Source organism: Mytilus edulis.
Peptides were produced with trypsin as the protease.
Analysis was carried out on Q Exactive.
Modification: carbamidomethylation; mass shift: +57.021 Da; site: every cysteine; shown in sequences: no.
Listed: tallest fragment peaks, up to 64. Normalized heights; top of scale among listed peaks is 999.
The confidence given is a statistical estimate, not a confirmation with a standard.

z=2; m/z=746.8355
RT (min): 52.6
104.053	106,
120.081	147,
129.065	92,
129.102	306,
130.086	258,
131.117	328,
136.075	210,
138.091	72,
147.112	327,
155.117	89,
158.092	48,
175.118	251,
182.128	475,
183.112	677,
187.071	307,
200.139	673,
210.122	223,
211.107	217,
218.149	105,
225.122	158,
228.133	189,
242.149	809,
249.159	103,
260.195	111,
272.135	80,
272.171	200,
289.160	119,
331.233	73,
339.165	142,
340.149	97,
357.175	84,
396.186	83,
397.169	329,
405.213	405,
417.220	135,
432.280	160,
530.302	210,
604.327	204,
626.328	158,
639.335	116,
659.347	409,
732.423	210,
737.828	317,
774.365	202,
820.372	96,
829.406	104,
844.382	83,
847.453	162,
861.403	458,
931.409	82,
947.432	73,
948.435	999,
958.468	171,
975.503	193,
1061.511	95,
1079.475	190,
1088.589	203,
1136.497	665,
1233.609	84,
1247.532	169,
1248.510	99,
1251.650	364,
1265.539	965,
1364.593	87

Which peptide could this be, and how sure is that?
QVEGMSSDELQNR, 99%

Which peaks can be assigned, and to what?
- y8, 948.435
- y11, 1265.539
- LQ internal, 242.149
- a2, 200.139
- y10, 1136.497
- y7, 861.403
- y5, 659.347
- b4-NH3, 397.169
- precursor-H2O++, 737.828
- EG internal, 187.071
- y1, 175.118
- b2-H2O, 210.122
- b2-NH3, 211.107
- y4, 530.302
- y6, 774.365
- y9, 1079.475
- b2, 228.133
- y11-H2O, 1247.532
- b3-H2O, 339.165
- y3, 417.220
- y2, 289.160
- imm M, 104.053
- y11-NH3, 1248.510
- b3-NH3, 340.149
- b3, 357.175
- y7-NH3, 844.382
- b4-H2O, 396.186
- y8-NH3, 931.409
- y2-NH3, 272.135
- y1-NH3, 158.092

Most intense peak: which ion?
The peak at m/z 948.435 is the ion y8, which here means the last 8 residues (SSDELQNR), charge 1+.

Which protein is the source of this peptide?
Outer dynein arm-docking complex subunit 4 (MEDL_26911, A0A8S3RVX5), residues 348 to 360 (other genes whose proteins hold it: 1).

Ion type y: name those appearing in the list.
y1, y2, y3, y4, y5, y6, y7, y8, y9, y10 and y11.

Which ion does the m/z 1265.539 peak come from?
Assignment for m/z 1265.539: y11, i.e. the last 11 residues (EGMSSDELQNR), charge 1+.